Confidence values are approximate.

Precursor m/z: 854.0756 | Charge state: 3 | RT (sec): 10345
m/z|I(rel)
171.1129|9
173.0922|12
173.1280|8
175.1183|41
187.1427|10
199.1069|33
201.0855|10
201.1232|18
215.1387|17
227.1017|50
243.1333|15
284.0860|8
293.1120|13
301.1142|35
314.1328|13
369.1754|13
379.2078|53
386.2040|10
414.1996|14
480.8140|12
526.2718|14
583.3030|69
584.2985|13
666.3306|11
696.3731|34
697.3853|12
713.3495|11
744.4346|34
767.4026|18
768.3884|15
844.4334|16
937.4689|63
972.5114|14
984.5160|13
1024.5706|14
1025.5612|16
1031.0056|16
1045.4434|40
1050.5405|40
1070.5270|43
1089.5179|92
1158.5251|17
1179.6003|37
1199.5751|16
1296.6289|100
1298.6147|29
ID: LTLNDSSLQYEPESSEALGFGFR
Estimated probability: 99%
Not ruled out: n/a
Mods: none
Elemental formula: C113H170N28O40
From protein: Elongation factor 4 (lepA, Q9I5G8)
Species: Pseudomonas aeruginosa
Residues whose order the peaks leave open: L1-T2, L3-L8, S14-A17, G21-F22
Annotated peaks: 175.1183 is y1, 379.2078 is y3, 526.2718 is y4, 583.3030 is y5, 696.3731 is y6, 1070.5270 is y10, 1199.5751 is y11, 1296.6289 is y12, 713.3495 is y13^2, 215.1387 is b2, 844.4334 is b8, 972.5114 is b9, 187.1427 is a2, 314.1328 is PES internal

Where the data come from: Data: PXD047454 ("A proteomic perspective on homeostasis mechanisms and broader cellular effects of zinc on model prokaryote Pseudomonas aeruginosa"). The sample was obtained from Pseudomonas aeruginosa PAO1. Sample details: material: cells; medium: M9 minimal medium; time: 16 h (mid-log phase). Cleaved with trypsin. Analysis was carried out on Q Exactive.